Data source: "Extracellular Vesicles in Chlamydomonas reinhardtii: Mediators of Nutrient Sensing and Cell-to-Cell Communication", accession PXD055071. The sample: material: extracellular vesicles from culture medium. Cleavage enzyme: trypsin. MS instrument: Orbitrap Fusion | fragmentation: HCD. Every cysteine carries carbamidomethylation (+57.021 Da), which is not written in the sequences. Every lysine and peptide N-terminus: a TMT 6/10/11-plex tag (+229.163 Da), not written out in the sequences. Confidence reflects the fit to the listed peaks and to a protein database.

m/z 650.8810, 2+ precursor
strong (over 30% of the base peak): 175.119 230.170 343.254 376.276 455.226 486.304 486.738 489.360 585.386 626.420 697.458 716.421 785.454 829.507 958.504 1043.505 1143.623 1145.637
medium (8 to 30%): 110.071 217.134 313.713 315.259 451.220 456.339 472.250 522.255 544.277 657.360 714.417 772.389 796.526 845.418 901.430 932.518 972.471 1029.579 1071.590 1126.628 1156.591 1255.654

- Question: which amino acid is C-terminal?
  Arginine, symbol R.

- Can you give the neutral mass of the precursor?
  M = (m/z − 1.00728) × 2 = 1299.747 Da.

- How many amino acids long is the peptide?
  The peptide is 9 residues long.

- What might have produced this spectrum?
  ILEMIPAER (confidence 0.99)

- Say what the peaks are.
  175.119: y1, 230.170: tag ion, 315.259: a1, 343.254: b1, 455.226: y4-NH3, 456.339: b2, 472.250: y4, 585.386: b3, 716.421: b4, 829.507: b5, 845.418: y7, 958.504: y8, 1126.628: b8

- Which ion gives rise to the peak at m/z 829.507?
  What appears at m/z 829.507 is b5, namely the first 5 residues (ILEMI), charge 1+.